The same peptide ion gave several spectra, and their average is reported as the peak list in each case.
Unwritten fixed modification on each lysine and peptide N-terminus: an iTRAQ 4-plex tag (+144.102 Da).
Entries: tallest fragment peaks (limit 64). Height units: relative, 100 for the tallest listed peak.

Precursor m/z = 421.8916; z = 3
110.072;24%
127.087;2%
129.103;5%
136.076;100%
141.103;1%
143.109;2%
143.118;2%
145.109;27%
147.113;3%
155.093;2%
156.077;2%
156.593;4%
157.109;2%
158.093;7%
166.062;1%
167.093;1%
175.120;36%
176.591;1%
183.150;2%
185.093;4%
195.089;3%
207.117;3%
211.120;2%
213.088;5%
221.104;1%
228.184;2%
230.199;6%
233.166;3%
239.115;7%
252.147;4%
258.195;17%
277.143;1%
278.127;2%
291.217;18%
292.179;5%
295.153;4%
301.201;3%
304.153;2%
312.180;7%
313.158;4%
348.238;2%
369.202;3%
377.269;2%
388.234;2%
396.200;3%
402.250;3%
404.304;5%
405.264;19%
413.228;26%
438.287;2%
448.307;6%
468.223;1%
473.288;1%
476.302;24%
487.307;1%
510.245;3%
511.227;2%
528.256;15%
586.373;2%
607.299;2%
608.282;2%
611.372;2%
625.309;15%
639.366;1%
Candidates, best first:
1. LFAYPDTHR: firm, 99%
Mods: only the fixed ones
Calculated monoisotopic mass: 1262.6530 Da
Explained intensity: 81%
Order taken from the database: none
Matched peaks: 175.120 [y1] | 312.180 [y2] | 156.593 [y2++] | 413.228 [y3] | 207.117 [y3++] | 528.256 [y4] | 625.309 [y5] | 313.158 [y5++] | 258.195 [b1] | 405.264 [b2] | 476.302 [b3] | 639.366 [b4] | 157.109 [y1-H2O] | 158.093 [y1-NH3] | 295.153 [y2-NH3] | 396.200 [y3-NH3] | 510.245 [y4-H2O] | 511.227 [y4-NH3] | 607.299 [y5-H2O] | 608.282 [y5-NH3] | 304.153 [y5-H2O++] | 230.199 [a1] | 377.269 [a2] | 448.307 [a3] | 611.372 [a4] | 185.093 [internal PD-CO] | 211.120 [internal TH-CO] | 213.088 [internal PD] | 221.104 [internal TH-H2O] | 239.115 [internal TH] | 110.072 [imm H] | 136.076 [imm Y] | 145.109 [tag ion]

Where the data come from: The sample derives from Plasmodium falciparum. MS2 fragmentation method: HCD.